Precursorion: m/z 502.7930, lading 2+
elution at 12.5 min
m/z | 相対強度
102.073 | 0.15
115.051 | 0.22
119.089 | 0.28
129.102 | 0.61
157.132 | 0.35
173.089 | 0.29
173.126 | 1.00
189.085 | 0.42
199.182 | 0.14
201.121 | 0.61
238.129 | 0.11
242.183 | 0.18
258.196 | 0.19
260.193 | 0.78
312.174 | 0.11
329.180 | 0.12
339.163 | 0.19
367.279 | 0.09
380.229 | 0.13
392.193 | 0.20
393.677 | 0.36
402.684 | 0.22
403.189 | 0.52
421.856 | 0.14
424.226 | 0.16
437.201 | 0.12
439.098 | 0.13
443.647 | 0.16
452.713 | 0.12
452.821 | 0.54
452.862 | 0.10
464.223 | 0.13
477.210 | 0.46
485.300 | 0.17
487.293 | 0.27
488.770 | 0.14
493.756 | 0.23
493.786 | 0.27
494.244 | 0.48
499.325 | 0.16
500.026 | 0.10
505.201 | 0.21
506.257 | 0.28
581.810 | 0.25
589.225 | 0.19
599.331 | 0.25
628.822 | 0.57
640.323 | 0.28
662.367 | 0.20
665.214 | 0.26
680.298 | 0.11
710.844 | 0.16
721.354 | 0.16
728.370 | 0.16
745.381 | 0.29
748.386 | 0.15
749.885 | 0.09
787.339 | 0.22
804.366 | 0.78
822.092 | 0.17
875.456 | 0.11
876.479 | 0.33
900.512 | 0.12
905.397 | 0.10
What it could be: {"KKLEMDLK": 0.80, "KKMEIDLK": 0.05}
Annotated peaks for the leading candidate:
y2 260.193
y1-H2O 129.102
y7 876.479
b6 745.381
y4 506.257
parent-H2O^2+ 493.786
y2-H2O 242.183
b6-NH3 728.370
b4 499.325
y6 748.386

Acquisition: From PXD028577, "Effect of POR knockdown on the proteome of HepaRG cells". The sample was prepared from Homo sapiens. Digestion protease: trypsin. Measurements were performed with 6550 iFunnel Q-TOF LC/MS as the instrument.